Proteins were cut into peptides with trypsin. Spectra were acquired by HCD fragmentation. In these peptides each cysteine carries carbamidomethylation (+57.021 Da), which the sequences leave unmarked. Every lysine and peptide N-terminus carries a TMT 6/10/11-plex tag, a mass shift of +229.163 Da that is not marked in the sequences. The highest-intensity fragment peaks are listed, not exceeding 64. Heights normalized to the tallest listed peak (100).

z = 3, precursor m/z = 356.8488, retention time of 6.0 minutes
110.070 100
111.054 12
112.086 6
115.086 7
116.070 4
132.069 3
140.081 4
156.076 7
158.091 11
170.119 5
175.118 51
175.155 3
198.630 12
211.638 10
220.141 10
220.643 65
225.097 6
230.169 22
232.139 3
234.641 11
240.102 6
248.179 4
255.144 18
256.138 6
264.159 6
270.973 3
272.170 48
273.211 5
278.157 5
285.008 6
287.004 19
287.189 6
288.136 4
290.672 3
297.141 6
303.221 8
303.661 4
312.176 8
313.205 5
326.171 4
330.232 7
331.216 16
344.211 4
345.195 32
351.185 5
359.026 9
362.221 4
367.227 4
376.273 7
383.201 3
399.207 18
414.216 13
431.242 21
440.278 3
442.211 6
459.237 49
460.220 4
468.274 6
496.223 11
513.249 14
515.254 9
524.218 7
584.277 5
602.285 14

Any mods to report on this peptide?
None.

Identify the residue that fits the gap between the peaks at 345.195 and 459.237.
A gap of 114.042 fits asparagine (N), residue mass 114.043.

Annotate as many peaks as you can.
110.070 -> immonium H, 112.086 -> immonium R-NH3, 158.091 -> y1-NH3, 175.118 -> y1, 225.097 -> internal SH, 230.169 -> cleaved tag, 297.141 -> y5-NH3++, 312.176 -> y2, 345.195 -> b1, 399.207 -> y3, 431.242 -> a2, 442.211 -> b2-NH3, 459.237 -> b2, 496.223 -> y4-NH3, 513.249 -> y4

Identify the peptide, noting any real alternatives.
DNPNSHR (prob. 99%)

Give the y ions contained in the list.
y1, y2, y3 and y4.

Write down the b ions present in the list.
b1 and b2.

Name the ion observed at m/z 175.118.
That peak, m/z 175.118, is y1: the last residue (R), charge 1+.